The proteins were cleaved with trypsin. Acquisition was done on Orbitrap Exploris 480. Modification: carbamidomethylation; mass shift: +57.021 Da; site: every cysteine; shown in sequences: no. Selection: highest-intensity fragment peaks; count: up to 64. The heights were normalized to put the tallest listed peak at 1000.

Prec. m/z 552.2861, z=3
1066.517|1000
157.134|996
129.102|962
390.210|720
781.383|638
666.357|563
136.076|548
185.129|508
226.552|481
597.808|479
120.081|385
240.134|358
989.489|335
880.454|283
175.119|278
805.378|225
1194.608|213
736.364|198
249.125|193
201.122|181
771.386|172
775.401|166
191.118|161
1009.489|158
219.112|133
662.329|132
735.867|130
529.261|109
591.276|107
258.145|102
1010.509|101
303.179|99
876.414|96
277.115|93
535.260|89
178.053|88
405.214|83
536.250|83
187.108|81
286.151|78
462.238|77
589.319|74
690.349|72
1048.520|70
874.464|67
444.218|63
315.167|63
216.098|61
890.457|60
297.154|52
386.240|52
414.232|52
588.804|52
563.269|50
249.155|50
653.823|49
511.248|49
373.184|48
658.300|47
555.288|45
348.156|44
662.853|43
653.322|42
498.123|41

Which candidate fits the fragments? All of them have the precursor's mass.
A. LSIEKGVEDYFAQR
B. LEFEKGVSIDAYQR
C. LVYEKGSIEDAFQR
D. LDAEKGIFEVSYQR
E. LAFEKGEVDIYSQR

LAFEKGEVDIYSQR, candidate E. b and y ion matches: 4 for A, 5 for B, 3 for C, 5 for D and 17 for E.

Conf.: 99%
Interpreted peaks: 120.081 F immonium, 136.076 Y immonium, 157.134 a2+, 175.119 y1+, 185.129 b2+, 191.118 internal AF-CO, 216.098 internal SQ, 219.112 internal AF, 240.134 internal EK-H2O, 258.145 internal EK, 286.151 y2-NH3+, 303.179 y2+, 315.167 b6-NH3++, 348.156 internal AFE, 373.184 y3-NH3+, 390.210 y3+, 405.214 internal FEK, 414.232 internal KGEV, 462.238 internal FEKG, 535.260 y4-H2O+, 536.250 y4-NH3+, 588.804 y10-H2O++, 597.808 y10++, 653.322 y11-H2O++, 653.823 y11-NH3++, 662.329 y11++, 666.357 y5+, 735.867 y12++, 736.364 y12++ iso1, 771.386 y13++, 775.401 b7+, 781.383 y6+, 874.464 b8+, 880.454 y7+, 989.489 b9+, 1009.489 y8+, 1048.520 y9-H2O+, 1066.517 y9+, 1194.608 y10+